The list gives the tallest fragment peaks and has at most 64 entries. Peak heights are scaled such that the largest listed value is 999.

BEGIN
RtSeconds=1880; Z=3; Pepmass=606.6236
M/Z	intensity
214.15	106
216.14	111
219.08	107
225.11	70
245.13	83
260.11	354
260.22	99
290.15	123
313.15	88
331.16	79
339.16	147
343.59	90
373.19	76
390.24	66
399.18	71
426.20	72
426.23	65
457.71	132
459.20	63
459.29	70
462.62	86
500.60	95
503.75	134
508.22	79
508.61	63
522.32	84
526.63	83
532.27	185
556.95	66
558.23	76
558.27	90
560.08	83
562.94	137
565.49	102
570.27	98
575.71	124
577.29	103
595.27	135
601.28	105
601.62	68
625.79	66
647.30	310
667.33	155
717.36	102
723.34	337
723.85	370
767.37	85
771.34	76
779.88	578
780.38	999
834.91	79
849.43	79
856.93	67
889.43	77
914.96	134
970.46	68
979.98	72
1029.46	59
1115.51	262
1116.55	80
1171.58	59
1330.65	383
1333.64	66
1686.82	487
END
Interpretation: MQIDSKPEELDEIDR [confident, 99%]
PTMs: none; Theoretical neutral mass: 1816.8513 Da; Bond coverage: 9 of 14; Species: Caulobacter vibrioides; Observed mass: 1816.849 Da; Order taken from the database: S5-K6, P7-E8, E9-L10, E12-I13, D14-R15
Peak labels: y13²⁺ M+1 at 780.38 | y13²⁺ at 779.88 | y14 at 1686.82 | y11 at 1330.65 | y12²⁺ M+1 at 723.85 | b2 at 260.11 | y12²⁺ at 723.34 | y5 at 647.30 | y9 at 1115.51 | y4 at 532.27 | y2 at 290.15 | b10-H2O²⁺ at 577.29 | y9²⁺ at 558.27 | y14-H2O²⁺ at 834.91 | y7 at 889.43 | b3 at 373.19 | b5-NH3 at 558.23 | b10 at 1171.58

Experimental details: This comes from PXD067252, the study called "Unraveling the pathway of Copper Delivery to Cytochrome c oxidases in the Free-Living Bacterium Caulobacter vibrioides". The sample was sourced from Caulobacter vibrioides NA1000. The sample: strain: NA1000; material: whole cells. The proteins had been digested by trypsin. Instrument of acquisition: timsTOF Pro.